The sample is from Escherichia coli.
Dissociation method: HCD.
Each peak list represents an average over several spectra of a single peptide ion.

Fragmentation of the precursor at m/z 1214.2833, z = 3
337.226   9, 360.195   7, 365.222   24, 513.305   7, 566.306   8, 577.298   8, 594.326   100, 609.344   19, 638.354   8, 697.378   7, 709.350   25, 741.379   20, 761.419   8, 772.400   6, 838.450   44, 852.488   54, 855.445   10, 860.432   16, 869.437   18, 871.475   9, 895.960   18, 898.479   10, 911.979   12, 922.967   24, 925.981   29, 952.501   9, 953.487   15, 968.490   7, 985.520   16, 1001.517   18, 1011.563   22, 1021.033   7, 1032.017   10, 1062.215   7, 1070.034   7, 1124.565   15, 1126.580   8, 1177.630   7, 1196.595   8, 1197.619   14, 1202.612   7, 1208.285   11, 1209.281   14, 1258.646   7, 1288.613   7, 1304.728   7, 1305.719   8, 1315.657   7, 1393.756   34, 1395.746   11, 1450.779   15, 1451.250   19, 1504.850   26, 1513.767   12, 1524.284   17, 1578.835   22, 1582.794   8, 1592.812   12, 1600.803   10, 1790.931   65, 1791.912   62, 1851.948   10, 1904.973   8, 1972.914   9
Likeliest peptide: GQSALHFSSGSLDLLSHLPDGQPVADIHSGLESLR [fairly high, 90%]
Elemental formula: C158H250N46O53
Explained intensity: 44%
Cleavages seen: 15 of 34
Residues whose order the peaks leave open: G1-L5, S8-D13, P19-D20, G21-Q22, P23-V24, S29-R35
Fragment assignments:
697.378 y13++
741.379 b7+
761.419 y7+
860.432 b17-H2O++
869.437 b17++
895.960 y17++
898.479 y8+
925.981 b18++
952.501 y18++
1011.563 y9+
1021.033 y19++
1032.017 b20++
1124.565 b22++
1126.580 y10+
1177.630 y22++
1197.619 y11+
1208.285 precursor-H2O+++
1315.657 b26++
1393.756 y13+
1513.767 b15+
1524.284 y29++
1578.835 y15+
1582.794 b16-H2O+
1592.812 y30++
1600.803 b16+
1790.931 y17+
1791.912 y17+ isotope